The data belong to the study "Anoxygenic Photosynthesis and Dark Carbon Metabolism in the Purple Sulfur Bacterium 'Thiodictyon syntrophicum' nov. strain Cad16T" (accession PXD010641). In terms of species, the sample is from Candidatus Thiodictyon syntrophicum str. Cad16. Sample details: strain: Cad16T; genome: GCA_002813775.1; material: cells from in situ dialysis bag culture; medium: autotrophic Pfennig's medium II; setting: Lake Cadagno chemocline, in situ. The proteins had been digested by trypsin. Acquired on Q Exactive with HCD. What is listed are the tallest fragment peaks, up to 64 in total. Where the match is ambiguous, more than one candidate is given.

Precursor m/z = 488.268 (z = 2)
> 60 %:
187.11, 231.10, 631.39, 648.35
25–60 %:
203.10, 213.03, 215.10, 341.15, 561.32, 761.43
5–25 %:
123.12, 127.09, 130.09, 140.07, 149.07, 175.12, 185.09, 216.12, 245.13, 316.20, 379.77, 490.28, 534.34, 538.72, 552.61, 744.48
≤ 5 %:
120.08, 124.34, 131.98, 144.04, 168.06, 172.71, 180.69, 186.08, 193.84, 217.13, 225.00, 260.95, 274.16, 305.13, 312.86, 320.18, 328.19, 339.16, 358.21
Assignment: DVLSAAMLR
Confidence in the match: very strong, 99%
PTMs: none
Molecular formula: C41H74N12O13S
Calculated mass: 974.5219 Da
Matched intensity: 39%
Backbone bonds with an ion: 5 of 8
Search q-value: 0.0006
Observed mass: 974.521 Da
Peak labels: 175.12 (y1) | 187.11 (a2) | 215.10 (b2) | 328.19 (b3) | 490.28 (y4) | 561.32 (y5) | 648.35 (y6) | 761.43 (y7)